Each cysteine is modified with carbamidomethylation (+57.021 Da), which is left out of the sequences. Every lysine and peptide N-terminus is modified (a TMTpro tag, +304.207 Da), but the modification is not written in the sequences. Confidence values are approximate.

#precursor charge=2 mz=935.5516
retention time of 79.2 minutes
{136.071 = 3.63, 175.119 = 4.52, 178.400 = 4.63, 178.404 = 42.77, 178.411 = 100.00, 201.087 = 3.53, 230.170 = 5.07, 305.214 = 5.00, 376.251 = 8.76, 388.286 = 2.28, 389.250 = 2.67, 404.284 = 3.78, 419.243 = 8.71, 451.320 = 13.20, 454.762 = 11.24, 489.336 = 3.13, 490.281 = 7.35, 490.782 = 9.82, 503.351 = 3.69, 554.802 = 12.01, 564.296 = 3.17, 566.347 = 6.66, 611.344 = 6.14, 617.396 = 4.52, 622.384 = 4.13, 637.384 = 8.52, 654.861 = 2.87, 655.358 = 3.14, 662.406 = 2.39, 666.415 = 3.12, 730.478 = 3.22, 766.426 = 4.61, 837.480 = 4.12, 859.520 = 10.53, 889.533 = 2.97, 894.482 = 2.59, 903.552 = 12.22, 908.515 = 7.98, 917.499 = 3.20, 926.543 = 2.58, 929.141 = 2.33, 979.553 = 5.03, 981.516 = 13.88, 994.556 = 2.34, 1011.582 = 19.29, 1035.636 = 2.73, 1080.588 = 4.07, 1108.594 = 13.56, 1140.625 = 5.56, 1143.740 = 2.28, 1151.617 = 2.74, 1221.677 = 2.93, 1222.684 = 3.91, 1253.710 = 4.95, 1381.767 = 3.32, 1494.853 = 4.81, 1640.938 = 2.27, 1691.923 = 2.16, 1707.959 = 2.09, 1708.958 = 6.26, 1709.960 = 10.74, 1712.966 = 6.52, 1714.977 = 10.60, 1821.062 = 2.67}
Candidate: ALQLEPPTVVETLR
Probability: 99%
Competing matches: n/a
PTMs: only the fixed ones | Theoretical neutral mass: 1869.0896 Da | Error: -0.5 ppm | Intensity explained: 17% | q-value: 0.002 | Species: Homo sapiens | Specificity: one end was not made by the enzyme | Residues the ladder does not order: P6-E11, T12-L13
Peak labels:
- y1, 175.119
- intact tag, 305.214
- b1, 376.251
- y3, 389.250
- b2, 489.336
- b3, 617.396
- b4, 730.478
- b5, 859.520
- p-H2O^2, 926.543
- y9-NH3, 994.556
- y9, 1011.582
- y10, 1140.625
- y11, 1253.710
- y12, 1381.767
- y13, 1494.853

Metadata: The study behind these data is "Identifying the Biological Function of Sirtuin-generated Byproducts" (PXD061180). The sample is from Homo sapiens. Experimental condition: strain: HCT116; material: cell lysate; extract: soluble fraction after 48-58 °C heat gradient; multiplexed treatments: water control, O-acetyl-ADP-ribose, ADP-ribose, nicotinamide, NAD, AMP (1 mM each). Digest: trypsin. MS/MS on Orbitrap Fusion Lumos, fragmentation by HCD.